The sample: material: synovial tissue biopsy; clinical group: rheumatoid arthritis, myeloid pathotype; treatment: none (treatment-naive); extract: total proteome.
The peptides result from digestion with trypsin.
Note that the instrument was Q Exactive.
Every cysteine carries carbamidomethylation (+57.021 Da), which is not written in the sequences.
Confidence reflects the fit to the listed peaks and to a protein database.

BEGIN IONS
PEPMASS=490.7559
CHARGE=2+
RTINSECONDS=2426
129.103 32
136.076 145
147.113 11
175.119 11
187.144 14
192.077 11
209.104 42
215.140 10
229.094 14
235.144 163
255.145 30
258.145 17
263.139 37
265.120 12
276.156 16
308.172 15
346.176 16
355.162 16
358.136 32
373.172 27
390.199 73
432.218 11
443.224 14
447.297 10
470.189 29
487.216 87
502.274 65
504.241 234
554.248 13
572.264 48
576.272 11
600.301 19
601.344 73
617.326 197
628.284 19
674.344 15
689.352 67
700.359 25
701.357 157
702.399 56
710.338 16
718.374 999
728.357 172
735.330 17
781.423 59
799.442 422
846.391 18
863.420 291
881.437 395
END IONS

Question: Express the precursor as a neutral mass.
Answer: With 1.00728 as the proton mass, (m/z − 1.00728) × 2 = 979.497 Da.

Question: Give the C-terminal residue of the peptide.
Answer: The residue is lysine (K).

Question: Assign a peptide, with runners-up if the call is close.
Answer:
1. VYTLNNEK | 99%

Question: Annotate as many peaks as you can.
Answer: y1-H2O 129.103 | imm(Y) 136.076 | y1 147.113 | int(TL-CO) 187.144 | int(TL) 215.140 | int(NN) 229.094 | a2 235.144 | y2-H2O 258.145 | b2 263.139 | int(YT) 265.120 | y2 276.156 | b3-H2O 346.176 | int(NNE) 358.136 | y3-NH3 373.172 | y3 390.199 | y7-H2O^2 432.218 | int(TLNN) 443.224 | y4-NH3 487.216 | y4 504.241 | y5-NH3 600.301 | y5 617.326 | y6-H2O 700.359 | y6 718.374 | y7-H2O 863.420 | y7 881.437

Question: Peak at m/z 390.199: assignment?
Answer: The ion y3 accounts for m/z 390.199: the last 3 residues (NEK), charge 1+.

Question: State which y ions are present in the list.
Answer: y1, y2, y3, y4, y5, y6 and y7.

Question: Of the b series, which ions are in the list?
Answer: b2.